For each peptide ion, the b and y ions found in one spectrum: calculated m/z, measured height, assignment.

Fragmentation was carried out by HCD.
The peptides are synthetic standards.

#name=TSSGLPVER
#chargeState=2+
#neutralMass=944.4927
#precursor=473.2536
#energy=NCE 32
peak_mz|abundance|Annotation
175.1190|102|y1+
189.0870|158|b2+
250.6450|134|y4++
304.1616|22|y2+
307.1870|9|y5++
333.1405|33|b4+
403.2299|28|y3+
446.2245|18|b5+
500.2827|1000|y4+
613.3668|67|y5+
670.3882|269|y6+
757.4203|728|y7+
844.4523|122|y8+

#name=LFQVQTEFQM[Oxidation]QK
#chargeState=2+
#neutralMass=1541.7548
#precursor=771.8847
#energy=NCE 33
peak_mz|abundance|Annotation
147.1128|80|y1+
261.1598|521|b2+
275.1714|90|y2+
389.2183|1000|b3+
422.2068|459|y3+
488.2867|128|b4+
550.2654|177|y4+
616.3453|8|b5+
697.3338|418|y5+
715.3427|28|y11++
826.3763|257|y6+
927.4241|641|y7+
1055.4827|464|y8+
1154.5510|430|y9+
1282.6096|91|y10+

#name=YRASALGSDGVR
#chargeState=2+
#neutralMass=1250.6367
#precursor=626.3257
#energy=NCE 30
peak_mz|abundance|Annotation
175.1190|233|y1+
320.1717|108|b2+
331.2088|1000|y3+
489.7356|18|b10++
533.2678|19|y5+
544.7940|22|y11++
590.2892|105|y6+
662.3621|59|b6+
703.3734|58|y7+
774.4105|67|y8+
806.4155|22|b8+
861.4424|86|y9+
921.4424|904|b9+
932.4796|328|y10+
978.4639|94|b10+
1077.5323|126|b11+

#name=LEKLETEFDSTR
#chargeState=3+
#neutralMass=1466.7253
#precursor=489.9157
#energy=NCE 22
peak_mz|abundance|Annotation
175.1190|21|y1+
182.1030|5|y3++
239.6164|35|y4++
243.1339|238|b2+
276.1666|54|y2+
307.1814|19|b5++
313.1506|526|y5++
357.7053|101|b6++
363.1987|367|y3+
371.2289|33|b3+
377.6719|26|y6++
422.2266|433|b7++
428.1958|80|y7++
478.2256|1000|y4+
484.3130|27|b4+
492.7171|8|y8++
495.7608|127|b8++
549.2591|15|y9++
553.2742|102|b9++
596.7902|16|b10++
613.3066|623|y10++
625.2940|967|y5+
647.3141|7|b11++
677.8279|539|y11++
714.4033|120|b6+
754.3366|109|y6+
843.4458|378|b7+
855.3843|39|y7+
984.4269|14|y8+
990.5142|16|b8+
1097.5110|16|y9+
1105.5411|6|b9+

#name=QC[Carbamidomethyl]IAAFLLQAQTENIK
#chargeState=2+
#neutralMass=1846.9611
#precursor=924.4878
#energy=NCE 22
peak_mz|abundance|Annotation
147.1128|122|y1+
260.1969|91|y2+
289.0965|302|b2+
374.2398|179|y3+
402.1806|313|b3+
473.2177|233|b4+
503.2824|135|y4+
544.2548|296|b5+
604.3301|298|y5+
652.8641|43|y11++
688.3826|18|y12++
691.3232|246|b6+
723.9012|17|y13++
732.3887|322|y6+
803.4258|711|y7+
804.4073|417|b7+
860.4586|53|y15++
917.4913|323|b8+
931.4843|904|y8+
1044.5684|1000|y9+
1045.5499|351|b9+
1116.5870|134|b10+
1157.6525|770|y10+
1244.6456|112|b11+
1304.7208|789|y11+
1345.6932|57|b12+
1375.7579|464|y12+
1446.7952|490|y13+
1474.7358|63|b13+
1559.8792|233|y14+
1588.7788|47|b14+
1701.8629|81|b15+

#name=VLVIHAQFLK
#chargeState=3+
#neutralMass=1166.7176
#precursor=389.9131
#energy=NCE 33
peak_mz|abundance|Annotation
147.1128|457|y1+
213.1598|437|b2+
260.1969|125|y2+
372.2136|1000|y6++
407.2653|113|y3+
428.7556|407|y7++
478.2898|218|y8++
534.8318|155|y9++
535.3239|153|y4+
606.3610|441|y5+
743.4199|550|y6+
856.5040|273|y7+

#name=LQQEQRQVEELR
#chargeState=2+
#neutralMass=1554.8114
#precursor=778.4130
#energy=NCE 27
peak_mz|abundance|Annotation
175.1190|323|y1+
242.1499|157|b2+
288.2030|1000|y2+
370.2085|37|b3+
417.2456|236|y3+
529.2911|448|y8++
546.2882|56|y4+
634.8151|120|b10++
657.8417|57|y10++
721.8710|67|y11++
773.4152|96|y6+
783.4108|61|b6+
1010.5378|57|b8+
1139.5803|326|b9+
1268.6229|800|b10+
1381.7070|216|b11+

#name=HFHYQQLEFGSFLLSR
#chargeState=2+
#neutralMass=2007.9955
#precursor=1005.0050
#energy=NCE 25
peak_mz|abundance|Annotation
262.1510|32|y2+
285.1346|256|b2+
422.1935|67|b3+
585.2568|53|b4+
779.4410|102|y7+
841.3740|48|b6+
862.9414|1000|y14++
926.5094|110|y8+
936.4756|299|y15++
954.4581|53|b7+
1055.5520|129|y9+
1083.5006|49|b8+
1168.6361|45|y10+
1230.5691|50|b9+
1296.6947|56|y11+
1424.7533|141|y12+
1587.8165|69|y13+

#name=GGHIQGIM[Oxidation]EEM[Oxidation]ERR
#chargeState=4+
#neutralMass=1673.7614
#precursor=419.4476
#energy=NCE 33
peak_mz|abundance|Annotation
175.1190|481|y1+
252.1091|500|b3+
331.2201|128|y2+
365.1932|182|b4+
368.6740|246|y5++
433.1953|474|y6++
460.2627|113|y3+
493.2518|180|b5+
506.7130|1000|y7++
550.2732|880|b6+
663.3573|89|b7+

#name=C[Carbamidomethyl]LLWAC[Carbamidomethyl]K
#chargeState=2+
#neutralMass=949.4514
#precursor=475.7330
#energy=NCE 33
peak_mz|abundance|Annotation
147.1128|171|y1+
274.1220|590|b2+
307.1435|658|y2+
339.1756|14|y5++
378.1806|663|y3+
387.2061|202|b3+
564.2599|699|y4+
573.2853|12|b4+
644.3225|14|b5+
677.3439|1000|y5+
790.4280|145|y6+

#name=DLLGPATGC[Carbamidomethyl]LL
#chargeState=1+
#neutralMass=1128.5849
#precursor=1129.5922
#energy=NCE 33
peak_mz|abundance|Annotation
132.1019|8|y1+
229.1183|303|b2+
245.1860|89|y2+
342.2024|172|b3+
399.2238|232|b4+
405.2166|199|y3+
462.2381|40|y4+
496.2766|63|b5+
563.2858|308|y5+
567.3137|160|b6+
634.3229|39|y6+
668.3614|249|b7+
725.3828|93|b8+
731.3756|1000|y7+
788.3971|647|y8+
885.4135|112|b9+
901.4811|119|y9+
998.4976|33|b10+